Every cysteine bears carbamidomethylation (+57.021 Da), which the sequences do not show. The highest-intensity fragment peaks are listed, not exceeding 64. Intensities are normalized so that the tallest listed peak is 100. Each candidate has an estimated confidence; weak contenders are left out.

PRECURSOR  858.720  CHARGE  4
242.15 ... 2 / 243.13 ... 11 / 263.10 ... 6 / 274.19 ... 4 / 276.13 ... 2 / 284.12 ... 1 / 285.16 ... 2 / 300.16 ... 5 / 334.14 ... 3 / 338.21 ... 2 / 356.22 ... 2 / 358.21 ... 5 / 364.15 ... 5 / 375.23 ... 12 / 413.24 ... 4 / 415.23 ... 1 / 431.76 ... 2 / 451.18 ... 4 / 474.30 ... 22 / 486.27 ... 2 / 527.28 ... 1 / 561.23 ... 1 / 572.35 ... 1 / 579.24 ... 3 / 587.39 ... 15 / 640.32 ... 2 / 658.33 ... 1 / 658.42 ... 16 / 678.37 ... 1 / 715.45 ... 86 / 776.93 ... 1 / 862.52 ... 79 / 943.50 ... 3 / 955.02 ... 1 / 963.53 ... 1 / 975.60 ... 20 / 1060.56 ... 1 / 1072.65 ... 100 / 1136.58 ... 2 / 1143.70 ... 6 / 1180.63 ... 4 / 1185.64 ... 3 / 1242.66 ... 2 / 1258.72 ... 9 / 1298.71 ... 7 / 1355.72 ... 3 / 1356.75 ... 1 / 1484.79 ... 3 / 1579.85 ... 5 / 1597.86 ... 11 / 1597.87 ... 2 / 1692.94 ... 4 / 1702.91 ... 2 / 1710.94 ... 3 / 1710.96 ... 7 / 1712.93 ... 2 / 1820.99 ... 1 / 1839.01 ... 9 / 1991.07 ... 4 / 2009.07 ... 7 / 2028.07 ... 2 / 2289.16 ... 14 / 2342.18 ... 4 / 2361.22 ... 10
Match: EIIGNMKGKDVIGELIQSTFDAPLFGALVTVR
Reliability: 0.99
Alternatives: -
Modified residues: none; Molecular formula: C155H255N39O46S; Intensity explained: 93%; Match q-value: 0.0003; Protein: Putative CPISPR-associated protein Cas7 (cas7-1, A0A060HS64); Residues: 79-110
What each peak is: 1072.65 is y10, 715.45 is y7, 862.52 is y8, 474.30 is y4, 975.60 is y9, 658.42 is y6, 587.39 is y5, 2289.16 is b21, 375.23 is y3, 243.13 is b2, 1597.86 is b15, 1258.72 is y12, 1839.01 is b17, 2009.07 is b19-H2O, 1298.71 is b12, 263.10 is int(FD), 1143.70 is y11, 1579.85 is b30²⁺, 364.15 is int(TFD), 358.21 is y3-NH3, 300.16 is int(IGE), 451.18 is int(STFD), 413.24 is b4, 1692.94 is b16-H2O, 1180.63 is b22²⁺, 2342.18 is b22-H2O, 274.19 is y2, 1710.94 is b16, 1355.72 is b13, 334.14 is int(FDA), 1484.79 is b14, 1185.64 is b11, 338.21 is b3-H2O, 242.15 is int(IQ), 285.16 is int(IGN), 486.27 is b9²⁺, 356.22 is b3, 276.13 is int(FGA), 1136.58 is b21-NH3²⁺, 640.32 is b6-H2O, 431.76 is y8²⁺, 955.02 is b18-NH3²⁺, 1820.99 is b17-H2O, 415.23 is int(PLFG), 963.53 is b18²⁺, 572.35 is y11²⁺, 527.28 is b5, 678.37 is b13²⁺, 284.12 is int(DAP), 658.33 is b6

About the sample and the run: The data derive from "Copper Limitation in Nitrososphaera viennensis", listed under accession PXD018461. The biological source of the sample is Nitrososphaera viennensis EN76. Experimental condition: strain: EN76; material: cells; treatment: copper limitation (TETA chelator); time: 13 days; extract: TRIzol protein extract. Digestion protease: trypsin. Acquisition was done on Q Exactive Plus. Multiply charged fragments may be listed at their singly charged m/z, since the data were charge-deconvoluted.